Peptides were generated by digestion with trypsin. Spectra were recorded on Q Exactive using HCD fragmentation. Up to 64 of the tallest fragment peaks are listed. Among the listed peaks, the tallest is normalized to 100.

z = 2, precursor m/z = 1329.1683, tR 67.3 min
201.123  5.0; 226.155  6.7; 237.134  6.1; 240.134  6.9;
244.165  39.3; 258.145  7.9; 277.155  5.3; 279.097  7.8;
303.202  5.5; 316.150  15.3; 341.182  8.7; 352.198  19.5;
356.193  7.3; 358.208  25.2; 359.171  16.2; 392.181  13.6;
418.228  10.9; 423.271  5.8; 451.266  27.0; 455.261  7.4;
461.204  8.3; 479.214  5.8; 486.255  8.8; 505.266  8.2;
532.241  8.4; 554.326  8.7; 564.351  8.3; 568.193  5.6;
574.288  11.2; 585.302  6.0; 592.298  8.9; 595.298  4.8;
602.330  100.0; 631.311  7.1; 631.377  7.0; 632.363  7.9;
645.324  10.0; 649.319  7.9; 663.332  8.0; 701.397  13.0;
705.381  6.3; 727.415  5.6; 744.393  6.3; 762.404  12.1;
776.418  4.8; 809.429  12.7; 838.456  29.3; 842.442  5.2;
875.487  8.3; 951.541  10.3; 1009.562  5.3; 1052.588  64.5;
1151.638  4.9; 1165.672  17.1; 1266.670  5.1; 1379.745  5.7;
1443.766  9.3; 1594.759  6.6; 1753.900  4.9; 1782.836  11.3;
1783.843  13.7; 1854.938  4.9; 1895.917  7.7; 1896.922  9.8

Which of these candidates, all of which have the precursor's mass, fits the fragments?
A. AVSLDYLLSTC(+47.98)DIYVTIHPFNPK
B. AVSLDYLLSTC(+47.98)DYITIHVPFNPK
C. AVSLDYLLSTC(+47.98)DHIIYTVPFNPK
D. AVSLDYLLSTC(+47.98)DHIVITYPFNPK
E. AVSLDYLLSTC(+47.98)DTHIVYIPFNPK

Candidate B, AVSLDYLLSTC(+47.98)DYITIHVPFNPK. A count of matched b and y ions gives 13 for A, 17 for B, 13 for C, 12 for D and 12 for E.

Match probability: 90%
Peak annotations: 602.330 = y5 | 1052.588 = y9 | 244.165 = y2 | 838.456 = y7 | 451.266 = internal TIHV | 358.208 = y3 | 352.198 = internal TIH | 1165.672 = y10 | 359.171 = internal PFN | 316.150 = internal SLD | 1783.843 = y15 13C | 392.181 = internal LDY | 701.397 = y6 | 762.404 = b7 | 1782.836 = y15 | 951.541 = y8 | 1896.922 = y16 13C | 1443.766 = y12 | 486.255 = b5 | 341.182 = y3-NH3 | 875.487 = b8 | 505.266 = internal LDYL | 258.145 = b3 | 649.319 = b6 | 279.097 = internal DY | 1895.917 = y16 | 631.311 = b6-H2O | 240.134 = b3-H2O | 226.155 = y2-H2O | 1594.759 = y13 | 744.393 = b7-H2O | 237.134 = internal HV | 585.302 = y5-NH3 | 479.214 = internal SLDY | 277.155 = internal YL | 201.123 = internal SL